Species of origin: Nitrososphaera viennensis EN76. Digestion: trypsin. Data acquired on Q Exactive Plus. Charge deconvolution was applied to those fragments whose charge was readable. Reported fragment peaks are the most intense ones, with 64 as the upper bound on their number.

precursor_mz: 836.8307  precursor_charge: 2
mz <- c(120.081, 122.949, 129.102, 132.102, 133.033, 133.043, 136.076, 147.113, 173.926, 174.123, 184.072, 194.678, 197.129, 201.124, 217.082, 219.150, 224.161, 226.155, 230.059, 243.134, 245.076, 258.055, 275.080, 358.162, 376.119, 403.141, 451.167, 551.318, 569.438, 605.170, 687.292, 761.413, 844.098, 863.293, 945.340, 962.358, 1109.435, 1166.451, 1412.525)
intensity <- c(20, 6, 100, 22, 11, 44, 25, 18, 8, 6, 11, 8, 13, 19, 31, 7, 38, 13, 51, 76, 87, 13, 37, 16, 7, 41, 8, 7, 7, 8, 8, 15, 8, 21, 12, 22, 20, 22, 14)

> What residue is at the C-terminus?
It is leucine or isoleucine (L/I).

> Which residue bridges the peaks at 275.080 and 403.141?
The spacing comes out at 128.061. That corresponds to glutamine (Q), residue mass 128.059.

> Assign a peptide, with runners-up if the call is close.
C(+57.02)NQC(+57.02)YHVFGMDEL
Est. probability: 0.99

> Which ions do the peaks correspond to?
immonium F = 120.081, y1 = 132.102, a1 = 133.043, immonium Y = 136.076, internal DE-CO = 217.082, y2-H2O = 243.134, internal DE = 245.076, b2-NH3 = 258.055, b2 = 275.080, y3-H2O = 358.162, internal MDE = 376.119, b3 = 403.141, internal FGMD = 451.167, b6 = 863.293, b7-NH3 = 945.340, b7 = 962.358, b8 = 1109.435, b9 = 1166.451, b11 = 1412.525

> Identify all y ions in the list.
y1.